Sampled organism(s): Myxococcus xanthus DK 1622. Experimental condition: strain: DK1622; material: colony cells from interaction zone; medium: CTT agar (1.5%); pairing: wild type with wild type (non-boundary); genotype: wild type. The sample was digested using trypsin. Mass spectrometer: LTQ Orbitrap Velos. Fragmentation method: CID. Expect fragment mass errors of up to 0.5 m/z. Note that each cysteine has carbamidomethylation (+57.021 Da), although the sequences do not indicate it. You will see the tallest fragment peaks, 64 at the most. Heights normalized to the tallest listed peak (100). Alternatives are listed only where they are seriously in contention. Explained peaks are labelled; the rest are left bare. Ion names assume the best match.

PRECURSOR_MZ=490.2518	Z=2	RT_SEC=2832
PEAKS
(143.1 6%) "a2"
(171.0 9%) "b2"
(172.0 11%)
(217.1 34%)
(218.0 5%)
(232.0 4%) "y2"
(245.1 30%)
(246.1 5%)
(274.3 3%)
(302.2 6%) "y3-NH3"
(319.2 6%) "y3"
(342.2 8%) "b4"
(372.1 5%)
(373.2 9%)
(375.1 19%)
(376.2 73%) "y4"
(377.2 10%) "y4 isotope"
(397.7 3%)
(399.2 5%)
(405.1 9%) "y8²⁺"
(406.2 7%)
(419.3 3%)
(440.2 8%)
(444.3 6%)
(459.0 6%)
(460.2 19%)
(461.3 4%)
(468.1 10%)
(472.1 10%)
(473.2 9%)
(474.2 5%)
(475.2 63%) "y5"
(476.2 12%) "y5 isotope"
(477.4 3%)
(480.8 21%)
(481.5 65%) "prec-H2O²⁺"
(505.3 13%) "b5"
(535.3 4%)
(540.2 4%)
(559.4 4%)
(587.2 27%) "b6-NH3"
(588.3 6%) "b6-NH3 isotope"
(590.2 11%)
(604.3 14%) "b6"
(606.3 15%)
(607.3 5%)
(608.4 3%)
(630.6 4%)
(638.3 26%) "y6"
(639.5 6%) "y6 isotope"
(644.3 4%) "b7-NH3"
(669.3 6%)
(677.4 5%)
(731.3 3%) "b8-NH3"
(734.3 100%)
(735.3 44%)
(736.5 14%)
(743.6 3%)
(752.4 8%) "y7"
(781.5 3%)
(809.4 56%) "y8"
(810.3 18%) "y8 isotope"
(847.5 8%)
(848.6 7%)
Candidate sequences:
- GIGNYVGSGR [99%]
Mods: none
Formula: C41H66N14O14
Calculated mass: 978.4883 Da
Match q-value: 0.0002
Protein: Porin (MXAN_3553, Q1D6H7)
Protein positions: 314-323
Precursor neutral mass: 978.489 Da
Stretches of unproven order: G1-I2, G9-R10